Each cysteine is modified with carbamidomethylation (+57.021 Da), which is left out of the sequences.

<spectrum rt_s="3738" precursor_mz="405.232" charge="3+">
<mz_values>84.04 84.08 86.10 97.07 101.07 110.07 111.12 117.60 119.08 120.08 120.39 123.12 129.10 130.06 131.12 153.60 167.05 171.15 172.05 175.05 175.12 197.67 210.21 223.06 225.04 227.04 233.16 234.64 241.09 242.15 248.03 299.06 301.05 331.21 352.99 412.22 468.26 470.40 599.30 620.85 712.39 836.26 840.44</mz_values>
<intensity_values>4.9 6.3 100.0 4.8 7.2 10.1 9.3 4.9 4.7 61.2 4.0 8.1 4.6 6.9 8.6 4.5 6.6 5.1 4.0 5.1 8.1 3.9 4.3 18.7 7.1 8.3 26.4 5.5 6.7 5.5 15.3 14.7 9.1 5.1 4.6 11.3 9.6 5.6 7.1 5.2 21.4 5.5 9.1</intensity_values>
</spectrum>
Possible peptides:
#1 IFLQLMHVGR	99%
Modified residues: none
Formula: C56H92N16O12S
Theoretical neutral mass: 1212.6801 Da
Cleavages seen: 6 of 9
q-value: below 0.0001
From protein: N-ethylmaleimide reductase (nemA, A0A0K2G676)
Precursor neutral mass: 1212.674 Da
Residues whose order the peaks leave open: I1-L3, V8-G9
Peak labels: 84.04 [Imm-Q-NH3] | 86.10 [Imm-L/I] | 101.07 [Imm-Q] | 110.07 [Imm-H] | 120.08 [Imm-F] | 175.12 [y1] | 233.16 [a2] | 234.64 [y4 2+] | 242.15 [int. LQ] | 331.21 [y3] | 412.22 [y7-NH3 2+] | 468.26 [y4] | 599.30 [y5] | 712.39 [y6] | 840.44 [y7]

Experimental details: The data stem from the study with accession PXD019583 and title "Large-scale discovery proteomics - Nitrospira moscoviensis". Sample: Nitrospira moscoviensis. Sample conditions: run type: fraction series; strain: M-1; genome: NZ_CP011801.1; material: cells; medium: NOB mineral salts medium with nitrite; setting: membrane bioreactor, steady state; extract: soluble protein fraction, high pH reversed-phase fractionated; fraction: high pH fraction 8. Cleavage enzyme: trypsin. For these measurements the instrument was Q Exactive.